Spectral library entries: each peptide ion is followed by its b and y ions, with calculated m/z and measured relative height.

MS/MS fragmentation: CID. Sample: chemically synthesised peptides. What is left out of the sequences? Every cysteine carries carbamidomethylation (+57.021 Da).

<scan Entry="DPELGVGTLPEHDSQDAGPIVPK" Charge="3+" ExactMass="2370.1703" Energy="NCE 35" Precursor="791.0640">
<mass_to_charge>244.17 342.13 343.23 455.21 456.32 512.24 553.37 563.79 610.39 611.30 623.31 632.32 668.33 680.82 681.43 696.84 724.34 745.37 769.37 796.46 801.91 845.88 852.43 881.40 882.46 909.91 924.51 930.48 958.44 958.99 979.51 1011.55 1014.98 1015.53 1064.51 1080.05</mass_to_charge>
<relInt>4.00 13.00 4.00 10.00 2.00 9.00 2.00 2.00 6.00 27.00 2.00 3.00 7.00 1.00 6.00 3.00 4.00 43.99 12.00 1.00 8.00 7.00 13.00 79.00 28.00 2.00 2.00 23.00 3.00 100.00 2.00 2.00 4.00 27.00 15.00 6.00</relInt>
<assignment>"y2" "b3" "y3" "b4" "y4" "b5" "y5" "y11++" "y6" "b6" "b12++" "y12++" "b7" "b13++" "y7" "y13++" "b14++" "y14++" "b8" "y8" "y15++" "b16++" "y16++" "b17++" "b9" "b18++" "y9" "y18++" "b19++" "y19++" "b10" "y10" "b20++" "y20++" "b21++" "y21++"</assignment>
</scan>

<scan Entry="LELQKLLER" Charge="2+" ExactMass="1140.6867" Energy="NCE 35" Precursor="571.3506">
<mass_to_charge>175.12 243.13 304.16 329.72 356.22 393.75 417.25 450.29 484.28 514.81 530.33 612.37 658.42 725.46 786.48 838.54 899.57 967.58 1028.61</mass_to_charge>
<relInt>6.00 28.00 7.00 2.00 8.00 2.00 24.00 100.00 8.00 25.00 45.00 4.00 52.98 13.00 34.01 6.00 31.01 10.00 1.00</relInt>
<assignment>"y1" "b2" "y2" "y5++" "b3" "y6++" "y3" "y7++" "b4" "y8++" "y4" "b5" "y5" "b6" "y6" "b7" "y7" "b8" "y8"</assignment>
</scan>

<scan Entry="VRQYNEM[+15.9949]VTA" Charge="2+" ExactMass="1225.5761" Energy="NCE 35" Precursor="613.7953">
<mass_to_charge>191.10 256.18 290.17 437.21 469.21 518.75 547.30 564.26 566.25 569.27 661.34 680.29 790.38 937.42 971.41 1036.49</mass_to_charge>
<relInt>6.00 2.00 1.00 3.00 7.00 15.00 6.00 1.00 3.00 100.00 4.00 2.00 4.00 10.00 3.00 32.01</relInt>
<assignment>"y2" "b2" "y3" "y4" "b7++" "b8++" "b4" "y9++" "y5" "b9++" "b5" "y6" "b6" "b7" "y8" "b8"</assignment>
</scan>

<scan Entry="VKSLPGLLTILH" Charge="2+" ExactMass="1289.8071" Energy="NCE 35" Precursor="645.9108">
<mass_to_charge>228.17 269.16 315.20 382.24 428.29 432.27 483.29 488.81 568.38 596.38 695.45 709.46 766.48 808.53 863.53 909.58 976.62 1022.66 1063.65 1135.74</mass_to_charge>
<relInt>7.00 4.00 3.00 3.00 15.00 2.00 5.00 2.00 1.00 23.00 5.00 4.00 5.00 5.00 100.00 2.00 10.00 6.00 54.00 18.01</relInt>
<assignment>"b2" "y2" "b3" "y3" "b4" "y8++" "y4" "y9++" "b11++" "y5" "b7" "y6" "y7" "b8" "y8" "b9" "y9" "b10" "y10" "b11"</assignment>
</scan>

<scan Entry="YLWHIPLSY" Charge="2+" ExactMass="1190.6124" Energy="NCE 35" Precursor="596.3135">
<mass_to_charge>182.08 269.11 277.15 382.20 405.72 458.24 462.26 463.23 479.25 505.78 514.78 713.38 729.39 810.43 915.47 923.51 1010.55 1028.56</mass_to_charge>
<relInt>21.00 52.00 12.00 3.00 3.00 3.00 12.00 4.00 71.00 54.00 7.00 85.01 5.00 8.00 43.99 100.00 56.01 3.00</relInt>
<assignment>"y1" "y2" "b2" "y3" "b6++" "y7++" "b7++" "b3" "y4" "b8++" "y8++" "b5" "y6" "b6" "y7" "b7" "b8" "y8"</assignment>
</scan>

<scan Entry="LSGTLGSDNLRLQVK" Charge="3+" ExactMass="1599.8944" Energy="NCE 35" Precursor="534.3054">
<mass_to_charge>201.12 359.19 435.78 472.28 493.29 565.32 621.86 672.39 700.90 744.41</mass_to_charge>
<relInt>8.00 5.00 4.00 8.00 3.00 36.01 17.00 8.00 100.00 49.00</relInt>
<assignment>"b2" "b4" "y7++" "b5" "y8++" "y10++" "y11++" "y12++" "y13++" "y14++"</assignment>
</scan>